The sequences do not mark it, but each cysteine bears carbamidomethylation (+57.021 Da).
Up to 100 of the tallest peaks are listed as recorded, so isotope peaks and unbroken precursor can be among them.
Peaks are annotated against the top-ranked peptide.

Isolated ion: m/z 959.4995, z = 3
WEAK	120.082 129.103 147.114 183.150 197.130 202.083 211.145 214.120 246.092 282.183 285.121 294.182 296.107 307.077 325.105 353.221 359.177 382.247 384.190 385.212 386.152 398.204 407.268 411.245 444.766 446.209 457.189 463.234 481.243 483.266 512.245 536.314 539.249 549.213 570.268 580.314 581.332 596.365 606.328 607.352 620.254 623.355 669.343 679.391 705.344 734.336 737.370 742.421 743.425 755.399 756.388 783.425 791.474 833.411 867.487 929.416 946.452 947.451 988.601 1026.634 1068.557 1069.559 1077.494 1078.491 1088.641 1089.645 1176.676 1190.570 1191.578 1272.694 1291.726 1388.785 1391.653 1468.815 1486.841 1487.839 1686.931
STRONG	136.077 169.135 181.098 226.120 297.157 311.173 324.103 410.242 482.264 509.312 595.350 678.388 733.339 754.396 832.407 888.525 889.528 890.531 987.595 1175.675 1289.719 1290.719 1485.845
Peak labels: y1 +K (147.114), y2 +F (294.182), y3 +I (407.268), y4 +E (536.314), y5 +A (607.352), y6 +A (678.388), y7 +I (791.474), y8 +P (888.525), y8 2+ (444.766), y9 +V (987.595), y10 +T (1088.641), y11 +S (1175.675), y12 +N (1289.719), y13 +V (1388.785), y14 +P (1485.845), y14 2+ (743.425), y16 +SN (1686.931), b2 +YC (324.103), b4 +PQ (549.213), b5 +A (620.254), b6 +L (733.339), b7 +V (832.407), b8 +N (946.452), b9 +M (1077.494), b10 +I (1190.570), b12 +SN (1391.653), y1-H2O (129.103), y12-NH3 (1272.694), y14-NH3 (1468.815), a2 (296.107), a6 (705.344), internal-PV-CO (169.135), internal-PI-CO (183.150), internal-PV (197.130), internal-SN (202.083), internal-PI (211.145), internal-VN (214.120), internal-PQ (226.120), internal-NM (246.092), internal-PIA (282.183), internal-PQA (297.157), internal-NPV (311.173), internal-PIAA (353.221), internal-NMI (359.177), internal-STVP (385.212), internal-CPQ (386.152), internal-SNPV (398.204), internal-PQAL (410.242), internal-NMIS (446.209), internal-CPQA (457.189), internal-PIAAE (482.264), internal-PQALV (509.312), internal-PIAAEI (595.350), internal-PQALVN (623.355), imm(F) (120.082), imm(Y) (136.077), b2 iso1 (325.105), internal-PQAL iso1 (411.245), internal-PIAAE iso1 (483.266), y6 iso1 (679.391), b6 iso1 (734.336), b7 iso1 (833.411), y8 iso1 (889.528), y8 iso2 (890.531), b8 iso1 (947.451), y9 iso1 (988.601), b9 iso1 (1078.491), y10 iso1 (1089.645), y11 iso1 (1176.676), b10 iso1 (1191.578), y12 iso1 (1290.719), y12 iso2 (1291.726), y14 iso1 (1486.841), y14 iso2 (1487.839)
Match: YCPQALVNMISNPVNSTVPIAAEIFK - high
Modified residues: only the fixed ones
Precursor mass error: +5.4 ppm
Bond coverage: 22 of 25
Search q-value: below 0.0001
Observed mass: 2875.477 Da
Stretches of unproven order: Y1-C2, P3-Q4, S11-N12

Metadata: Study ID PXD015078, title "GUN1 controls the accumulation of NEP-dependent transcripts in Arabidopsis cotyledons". Source organism: Arabidopsis thaliana. Sample conditions: strain: Col-0; genotype: wild type; material: seedlings (cotyledons); treatment: lincomycin; time: 6 days after sowing; extract: soluble protein fraction. Digestion of the proteins employed trypsin. Note that the instrument was Q Exactive.